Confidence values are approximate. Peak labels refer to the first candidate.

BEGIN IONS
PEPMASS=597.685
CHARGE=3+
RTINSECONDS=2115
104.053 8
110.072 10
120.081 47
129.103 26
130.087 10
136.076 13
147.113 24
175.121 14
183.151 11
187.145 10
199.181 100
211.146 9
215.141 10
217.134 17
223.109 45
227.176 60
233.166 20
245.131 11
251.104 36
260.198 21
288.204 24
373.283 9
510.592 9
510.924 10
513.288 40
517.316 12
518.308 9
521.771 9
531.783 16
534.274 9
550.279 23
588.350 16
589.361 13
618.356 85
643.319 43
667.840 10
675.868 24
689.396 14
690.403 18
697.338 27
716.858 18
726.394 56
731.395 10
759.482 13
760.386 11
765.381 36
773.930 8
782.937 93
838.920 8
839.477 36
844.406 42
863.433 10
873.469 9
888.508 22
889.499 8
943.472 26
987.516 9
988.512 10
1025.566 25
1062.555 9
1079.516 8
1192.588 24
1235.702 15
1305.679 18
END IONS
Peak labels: 147.113 y1 +K | 260.198 y2 +L | 373.283 y3 +I | 187.145 y3²⁺ | 888.508 y8 | 1025.566 y9 +H | 513.288 y9²⁺ | 1235.702 y11 +PL | 618.356 y11²⁺ | 675.868 y12²⁺ +D | 726.394 y13²⁺ +T | 782.937 y14²⁺ +I | 839.477 y15²⁺ +L | 227.176 b2 +IL | 129.103 y1-H2O | 130.087 y1-NH3 | 773.930 y14-H2O²⁺ | 199.181 a2 | 183.151 PL-CO internal | 211.146 PL internal | 215.141 IT internal | 110.072 imm H
Shortlist:
1. ILITDPLHESAVEILK [0.99]
Formula: C82H139N19O25 | Calculated monoisotopic mass: 1790.0190 Da | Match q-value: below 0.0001
Likely also present: SYVFYMDIR (2+, m/z 597.29): 175.121 y1 | 251.104 b2 | 288.204 y2 | 534.274 y4 | 697.338 y5 | 844.406 y6 | 943.472 y7

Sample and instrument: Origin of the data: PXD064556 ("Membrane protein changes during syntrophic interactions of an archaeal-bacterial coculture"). The study covers Nitratidesulfovibrio vulgaris str. Hildenborough and Methanococcus maripaludis S2. Experimental condition: material: whole cells; medium: CCMA medium, anaerobic, 37 °C; time: stationary phase. The sample was digested using trypsin. The mass spectrometer used was Orbitrap Exploris 480, with HCD as the fragmentation method.